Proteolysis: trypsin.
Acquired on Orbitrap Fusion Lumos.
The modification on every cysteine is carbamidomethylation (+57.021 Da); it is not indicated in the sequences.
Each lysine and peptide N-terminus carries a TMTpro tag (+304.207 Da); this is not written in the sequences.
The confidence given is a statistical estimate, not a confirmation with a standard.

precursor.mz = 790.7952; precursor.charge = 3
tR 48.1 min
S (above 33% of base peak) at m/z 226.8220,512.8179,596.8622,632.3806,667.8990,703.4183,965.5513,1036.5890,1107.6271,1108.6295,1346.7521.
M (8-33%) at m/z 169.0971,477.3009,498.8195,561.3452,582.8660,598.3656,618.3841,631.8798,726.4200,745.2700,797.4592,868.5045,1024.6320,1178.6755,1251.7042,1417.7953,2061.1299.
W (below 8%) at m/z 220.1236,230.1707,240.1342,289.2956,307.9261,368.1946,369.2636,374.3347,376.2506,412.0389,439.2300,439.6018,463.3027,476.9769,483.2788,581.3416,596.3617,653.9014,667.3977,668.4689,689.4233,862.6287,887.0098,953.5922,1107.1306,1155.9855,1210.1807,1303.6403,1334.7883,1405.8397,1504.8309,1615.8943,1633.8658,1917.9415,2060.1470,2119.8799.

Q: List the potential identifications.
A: KESAPAAAAPAAQPALAAR (high)

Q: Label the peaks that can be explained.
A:
m/z 169.0971: internal AP
m/z 240.1342: internal APA
m/z 368.1946: internal PAAQ
m/z 369.2636: b1 2+
m/z 477.3009: b3 2+
m/z 483.2788: y10 2+
m/z 512.8179: b4 2+
m/z 561.3452: b5 2+
m/z 581.3416: y6-NH3
m/z 596.8622: b6 2+
m/z 598.3656: y6
m/z 632.3806: b7 2+
m/z 667.8990: b8 2+
m/z 703.4183: b9 2+
m/z 726.4200: y7
m/z 797.4592: y8
m/z 868.5045: y9
m/z 887.0098: b13 2+
m/z 953.5922: b3
m/z 965.5513: y10
m/z 1024.6320: b4
m/z 1036.5890: y11
m/z 1107.6271: y12
m/z 1178.6755: y13
m/z 1334.7883: b8
m/z 1346.7521: y15
m/z 1405.8397: b9
m/z 1417.7953: y16
m/z 1504.8309: y17
m/z 1633.8658: y18

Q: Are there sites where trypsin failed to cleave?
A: 1 in total, after K1.

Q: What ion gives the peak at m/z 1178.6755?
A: The m/z 1178.6755 peak is y13, meaning the last 13 residues (AAAPAAQPALAAR), charge 1+.

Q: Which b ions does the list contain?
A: b1, b3, b4, b5, b6, b7, b8, b9 and b13.

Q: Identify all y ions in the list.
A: y6, y7, y8, y9, y10, y11, y12, y13, y15, y16, y17 and y18.